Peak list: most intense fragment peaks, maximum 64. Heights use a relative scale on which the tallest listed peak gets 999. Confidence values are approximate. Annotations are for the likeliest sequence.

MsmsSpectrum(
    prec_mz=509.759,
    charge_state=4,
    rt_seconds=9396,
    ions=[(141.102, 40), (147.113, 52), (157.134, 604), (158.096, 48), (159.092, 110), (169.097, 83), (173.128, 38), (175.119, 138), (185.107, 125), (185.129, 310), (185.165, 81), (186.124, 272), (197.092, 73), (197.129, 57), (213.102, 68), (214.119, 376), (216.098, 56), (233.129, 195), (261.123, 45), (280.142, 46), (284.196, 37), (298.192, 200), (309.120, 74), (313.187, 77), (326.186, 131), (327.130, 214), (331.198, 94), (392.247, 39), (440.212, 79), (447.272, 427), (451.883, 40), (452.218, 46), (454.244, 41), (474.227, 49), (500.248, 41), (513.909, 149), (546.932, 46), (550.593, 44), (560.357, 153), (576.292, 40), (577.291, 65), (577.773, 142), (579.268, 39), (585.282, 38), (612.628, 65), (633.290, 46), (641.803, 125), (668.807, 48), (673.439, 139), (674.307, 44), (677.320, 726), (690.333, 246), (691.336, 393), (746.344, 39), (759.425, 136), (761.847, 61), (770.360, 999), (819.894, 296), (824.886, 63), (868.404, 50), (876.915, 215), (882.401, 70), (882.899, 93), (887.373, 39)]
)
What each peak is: 175.119 is y1, 280.142 is y3++, 577.773 is y8++, 641.803 is y9++, 677.320 is y10++, 451.883 is y10+++, 770.360 is y11++, 513.909 is y11+++, 819.894 is y12++, 546.932 is y12+++, 876.915 is y13++, 185.129 is b2, 284.196 is b3, 887.373 is y6-NH3, 633.290 is y9-NH3++, 668.807 is y10-NH3++, 761.847 is y11-NH3++, 868.404 is y13-NH3++, 157.134 is a2, 186.124 is internal-VN-CO, 214.119 is internal-VN, 313.187 is internal-VNV, 159.092 is immonium W, 452.218 is y10+++ isotope
First choice: ALVNVWAQHLSEEC[Nethylmaleimide]RR - 0.99
PTMs: N-ethylmaleimide on C14; Molecular formula: C88H138N28O26S; Calculated mass: 2035.0058 Da; Bond coverage: 9 of 15

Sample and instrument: Organism of origin: Drosophila melanogaster. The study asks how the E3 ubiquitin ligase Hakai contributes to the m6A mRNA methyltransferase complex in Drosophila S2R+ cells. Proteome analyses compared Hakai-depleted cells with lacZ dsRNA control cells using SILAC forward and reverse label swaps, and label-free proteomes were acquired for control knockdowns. The sample: strain: S2R+; material: cells; genotype: control knockdown (lacZ dsRNA). Enzymatic digestion was performed using trypsin. Fragmentation was carried out by HCD, with Q Exactive Plus as the instrument.